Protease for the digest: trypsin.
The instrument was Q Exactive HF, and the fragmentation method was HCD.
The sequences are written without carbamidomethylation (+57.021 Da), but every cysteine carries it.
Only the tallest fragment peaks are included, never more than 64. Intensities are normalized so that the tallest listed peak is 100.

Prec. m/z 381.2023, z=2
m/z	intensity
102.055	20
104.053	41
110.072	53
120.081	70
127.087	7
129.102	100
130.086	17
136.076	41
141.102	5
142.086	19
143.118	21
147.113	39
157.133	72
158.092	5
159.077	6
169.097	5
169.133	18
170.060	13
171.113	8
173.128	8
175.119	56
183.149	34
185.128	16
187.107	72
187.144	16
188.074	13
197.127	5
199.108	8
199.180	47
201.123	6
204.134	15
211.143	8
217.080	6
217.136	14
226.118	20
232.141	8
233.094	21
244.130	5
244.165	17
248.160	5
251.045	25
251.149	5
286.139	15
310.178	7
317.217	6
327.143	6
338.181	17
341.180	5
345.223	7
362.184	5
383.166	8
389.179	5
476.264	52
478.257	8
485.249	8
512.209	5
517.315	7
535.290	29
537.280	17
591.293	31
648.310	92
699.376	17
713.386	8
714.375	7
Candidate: LGDMIGR
Assignment confidence: very strong, 99%
Chemical formula: C31H56N10O10S | Monoisotopic mass: 760.3902 Da | Intensity explained: 25% | Backbone bonds with an ion: 6 of 6 | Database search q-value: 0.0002 | Stretches of unproven order: none
Matched peaks: 648.310 is y6 | 175.119 is y1 | 476.264 is y4 | 104.053 is immonium M | 591.293 is y5 | 143.118 is a2 | 286.139 is b3 | 232.141 is y2 | 171.113 is b2 | 345.223 is y3 | 158.092 is y1-NH3